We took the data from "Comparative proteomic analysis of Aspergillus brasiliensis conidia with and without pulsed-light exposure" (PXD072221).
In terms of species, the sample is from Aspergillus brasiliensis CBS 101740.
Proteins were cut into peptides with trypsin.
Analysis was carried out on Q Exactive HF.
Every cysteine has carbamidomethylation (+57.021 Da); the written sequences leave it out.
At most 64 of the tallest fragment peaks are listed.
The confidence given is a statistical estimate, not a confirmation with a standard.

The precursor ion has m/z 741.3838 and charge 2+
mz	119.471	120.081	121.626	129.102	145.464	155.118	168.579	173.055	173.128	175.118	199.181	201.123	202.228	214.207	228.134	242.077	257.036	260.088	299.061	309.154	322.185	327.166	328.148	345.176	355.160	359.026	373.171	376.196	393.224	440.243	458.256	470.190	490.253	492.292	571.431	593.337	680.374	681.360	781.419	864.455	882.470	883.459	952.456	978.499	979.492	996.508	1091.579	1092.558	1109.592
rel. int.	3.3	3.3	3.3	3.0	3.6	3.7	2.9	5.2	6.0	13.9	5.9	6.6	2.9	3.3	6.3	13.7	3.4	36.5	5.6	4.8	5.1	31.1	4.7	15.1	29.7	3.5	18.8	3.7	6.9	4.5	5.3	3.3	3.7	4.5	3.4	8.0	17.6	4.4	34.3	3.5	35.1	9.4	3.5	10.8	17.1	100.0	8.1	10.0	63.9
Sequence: GDSIINTTSTVAFR (99%)
PTMs: none
Calculated mass: 1480.7522 Da
Precursor error: +0.6 ppm
Cleavages seen: 12 of 13
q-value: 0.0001
Observed mass: 1480.753 Da
Assignments:
175.118  y1
322.185  y2
393.224  y3
492.292  y4
593.337  y5
680.374  y6
781.419  y7
882.470  y8
996.508  y9
1109.592  y10
173.055  b2
260.088  b3
373.171  b4
376.196  y3-NH3
864.455  y8-H2O
978.499  y9-H2O
1091.579  y10-H2O
1092.558  y10-NH3
242.077  b3-H2O
355.160  b4-H2O
345.176  a4
173.128  int. SI-CO
201.123  int. SI
228.134  int. IN
120.081  immonium F